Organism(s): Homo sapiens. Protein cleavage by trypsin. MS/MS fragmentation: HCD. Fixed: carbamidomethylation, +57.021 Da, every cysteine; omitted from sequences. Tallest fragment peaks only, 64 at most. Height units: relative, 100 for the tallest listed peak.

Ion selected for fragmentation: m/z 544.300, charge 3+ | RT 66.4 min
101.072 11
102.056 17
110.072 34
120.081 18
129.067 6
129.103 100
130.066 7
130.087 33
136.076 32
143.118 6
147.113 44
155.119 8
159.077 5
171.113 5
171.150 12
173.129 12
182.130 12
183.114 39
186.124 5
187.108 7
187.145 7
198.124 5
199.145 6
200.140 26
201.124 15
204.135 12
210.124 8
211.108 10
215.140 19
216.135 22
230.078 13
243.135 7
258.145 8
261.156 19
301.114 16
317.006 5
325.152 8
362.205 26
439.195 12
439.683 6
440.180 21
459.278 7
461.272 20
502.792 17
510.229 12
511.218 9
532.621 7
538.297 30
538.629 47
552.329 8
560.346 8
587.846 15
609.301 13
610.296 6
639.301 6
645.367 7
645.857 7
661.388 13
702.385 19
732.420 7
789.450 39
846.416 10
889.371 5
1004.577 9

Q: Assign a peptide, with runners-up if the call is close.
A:
  QVNDAVSKGATVVTGGK (99%)

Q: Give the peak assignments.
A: 129.103 -> y1-H2O | 538.629 -> precursor-NH3 3+ | 147.113 -> y1 | 183.114 -> int TV-H2O | 789.450 -> y9 | 130.087 -> y1-NH3 | 538.297 -> precursor-H2O 3+ | 200.140 -> a2 | 362.205 -> y4 | 216.135 -> int SK | 440.180 -> b4-NH3 | 461.272 -> y5 | 702.385 -> y15 2+ | 261.156 -> y3 | 502.792 -> y11 2+ | 301.114 -> int NDA | 587.846 -> y13 2+ | 201.124 -> int TV | 661.388 -> y7 | 609.301 -> b6-H2O | 230.078 -> int ND | 510.229 -> b5-H2O | 439.195 -> b4-H2O | 204.135 -> y2 | 171.150 -> int VV-CO | 173.129 -> int TV-CO | 101.072 -> a1 | 211.108 -> b2-NH3 | 511.218 -> b5-NH3 | 1004.577 -> y11 | 552.329 -> y12 2+ | 258.145 -> int AVS | 210.124 -> b2-H2O | 560.346 -> y6 | 325.152 -> b3-NH3 | 459.278 -> y10 2+ | 645.367 -> y14 2+ | 187.108 -> y2-NH3 | 732.420 -> y8 | 129.067 -> int GA | 199.145 -> int VV | 143.118 -> int AV-CO | 171.113 -> int AV | 198.124 -> int SK-H2O | 159.077 -> int TG | 186.124 -> y2-H2O

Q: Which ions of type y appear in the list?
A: y1, y2, y3, y4, y5, y6, y7, y8, y9, y10, y11, y12, y13, y14 and y15.

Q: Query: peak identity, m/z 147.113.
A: Peak at m/z 147.113, assigned y1: the last residue (K), charge 1+.

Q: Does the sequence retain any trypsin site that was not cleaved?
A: 1 missed: after K8.

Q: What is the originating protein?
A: Succinate-semialdehyde dehydrogenase, mitochondrial (ALDH5A1, P51649), residues 395 to 411.